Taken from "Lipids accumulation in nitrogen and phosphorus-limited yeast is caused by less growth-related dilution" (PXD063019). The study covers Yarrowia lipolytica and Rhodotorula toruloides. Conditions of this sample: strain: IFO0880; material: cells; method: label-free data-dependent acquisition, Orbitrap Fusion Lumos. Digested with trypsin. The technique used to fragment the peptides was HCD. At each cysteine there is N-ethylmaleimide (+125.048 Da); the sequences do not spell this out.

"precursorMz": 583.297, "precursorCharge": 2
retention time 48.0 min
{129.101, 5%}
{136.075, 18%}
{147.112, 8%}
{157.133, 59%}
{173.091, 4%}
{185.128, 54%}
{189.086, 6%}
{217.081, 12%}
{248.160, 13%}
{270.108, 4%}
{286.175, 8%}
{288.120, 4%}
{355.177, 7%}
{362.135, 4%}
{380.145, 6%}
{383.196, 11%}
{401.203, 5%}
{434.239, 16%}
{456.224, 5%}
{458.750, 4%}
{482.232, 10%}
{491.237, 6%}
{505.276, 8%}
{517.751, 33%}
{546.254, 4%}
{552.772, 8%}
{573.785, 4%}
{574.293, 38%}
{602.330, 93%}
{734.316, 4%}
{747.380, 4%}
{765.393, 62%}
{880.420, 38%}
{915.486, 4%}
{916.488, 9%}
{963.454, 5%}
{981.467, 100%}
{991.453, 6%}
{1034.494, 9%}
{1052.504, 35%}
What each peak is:
981.467: y8
602.330: y5
765.393: y6
157.133: a2
185.128: b2
880.420: y7
574.293: prec-H2O²⁺
1052.504: y9
517.751: y9-H2O²⁺
136.075: imm Y
434.239: y3
248.160: y2
217.081: internal-TD
383.196: y6²⁺
482.232: y8-H2O²⁺
1034.494: y9-H2O
505.276: y4
147.112: y1
286.175: b3
355.177: internal-PAW
380.145: internal-TDY
189.086: internal-TD-CO
491.237: y8²⁺
401.203: b4
963.454: y8-H2O
129.101: y1-H2O
456.224: internal-PAWT
288.120: internal-ATD
173.091: internal-AT
270.108: internal-ATD-H2O
747.380: y6-H2O
362.135: internal-TDY-H2O
546.254: b5-H2O
Sequence: LATDYPAWTK, 99%
Mods: none; Elemental formula: C55H80N12O16; Monoisotopic mass: 1164.5815 Da; Share of listed intensity explained: 95%; Order taken from the database: none